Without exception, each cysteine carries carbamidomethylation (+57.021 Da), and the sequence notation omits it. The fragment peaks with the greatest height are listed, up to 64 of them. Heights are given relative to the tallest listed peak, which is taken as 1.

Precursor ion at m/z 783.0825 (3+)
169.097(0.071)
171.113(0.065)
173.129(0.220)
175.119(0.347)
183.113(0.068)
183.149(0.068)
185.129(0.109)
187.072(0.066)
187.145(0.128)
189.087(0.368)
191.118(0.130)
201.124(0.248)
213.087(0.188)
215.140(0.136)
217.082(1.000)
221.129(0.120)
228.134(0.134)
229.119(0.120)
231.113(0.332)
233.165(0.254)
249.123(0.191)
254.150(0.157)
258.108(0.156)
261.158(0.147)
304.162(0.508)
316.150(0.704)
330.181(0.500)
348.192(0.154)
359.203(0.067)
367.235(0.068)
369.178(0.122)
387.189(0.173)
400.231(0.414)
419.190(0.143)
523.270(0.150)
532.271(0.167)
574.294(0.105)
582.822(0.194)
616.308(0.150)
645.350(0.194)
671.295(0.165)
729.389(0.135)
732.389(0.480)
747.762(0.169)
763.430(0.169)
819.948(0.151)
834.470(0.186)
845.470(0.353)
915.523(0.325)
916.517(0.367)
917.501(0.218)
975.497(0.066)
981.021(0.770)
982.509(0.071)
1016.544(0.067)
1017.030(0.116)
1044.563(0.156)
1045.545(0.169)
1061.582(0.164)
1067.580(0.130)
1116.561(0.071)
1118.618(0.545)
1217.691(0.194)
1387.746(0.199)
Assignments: y1 (175.119), y2 (304.162), y3 (419.190), y4 (532.271), y5 (645.350), y6 (732.389), y7 (845.470), y8 (916.517), y9 (1044.563), y12 (1387.746), y17++ (981.021), y18++ (1016.544), b2 (217.082), b3 (316.150), b4 (387.189), b4-H2O (369.178), a2 (189.087), internal AP (169.097), internal VA (171.113), internal LS-CO (173.129), internal LS-H2O (183.113), internal AL (185.129), internal IT-CO (187.145), internal LS (201.124), internal IT (215.140), internal EV (229.119), internal EQ (258.108)
Sequence: SEVAPPEHITLEQALSLLDER
Estimated confidence: very likely, 90%
Elemental formula: C102H167N27O36 | Monoisotopic mass: 2346.2067 Da | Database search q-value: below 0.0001 | Protein: Outer membrane efflux protein (MXAN_7436, Q1CVN2) | Protein positions: 53-73 | Species: Myxococcus xanthus | Order not fixed by the main ion series: S1-E2, P5-I9, T10-E12

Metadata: Material from Myxococcus xanthus DK 1622 was analysed. Sample details: strain: DK1622 derivative. For digestion, trypsin was used. Analysis was carried out on Q Exactive.